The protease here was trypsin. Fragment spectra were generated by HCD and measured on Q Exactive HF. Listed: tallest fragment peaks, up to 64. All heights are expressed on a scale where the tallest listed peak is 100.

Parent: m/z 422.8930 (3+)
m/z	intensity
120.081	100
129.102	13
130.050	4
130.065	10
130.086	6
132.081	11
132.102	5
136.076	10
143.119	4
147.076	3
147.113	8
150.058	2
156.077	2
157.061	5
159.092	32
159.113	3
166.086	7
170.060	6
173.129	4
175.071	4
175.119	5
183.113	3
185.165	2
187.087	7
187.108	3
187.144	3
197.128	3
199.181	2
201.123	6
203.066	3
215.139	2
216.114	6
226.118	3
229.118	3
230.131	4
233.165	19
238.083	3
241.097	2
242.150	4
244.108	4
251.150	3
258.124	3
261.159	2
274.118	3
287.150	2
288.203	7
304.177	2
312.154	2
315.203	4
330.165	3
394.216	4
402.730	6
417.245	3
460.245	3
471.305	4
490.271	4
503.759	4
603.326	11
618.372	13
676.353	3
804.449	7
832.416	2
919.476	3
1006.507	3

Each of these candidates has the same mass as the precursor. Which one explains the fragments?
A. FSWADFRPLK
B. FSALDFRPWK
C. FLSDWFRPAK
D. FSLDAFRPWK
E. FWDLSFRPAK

Choice C (FLSDWFRPAK).

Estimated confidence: high, 99%
Identified fragments: 120.081 F immonium, 129.102 y1-H2O, 130.086 y1-NH3, 147.113 y1, 159.092 W immonium, 175.071 int. SD-CO, 201.123 y2-NH3, 203.066 int. SD, 233.165 a2, 261.159 b2, 304.177 int. FR, 315.203 y3, 394.216 y6-NH3++, 402.730 y6++, 460.245 y7++, 471.305 y4, 503.759 y8++, 618.372 y5, 804.449 y6, 919.476 y7, 1006.507 y8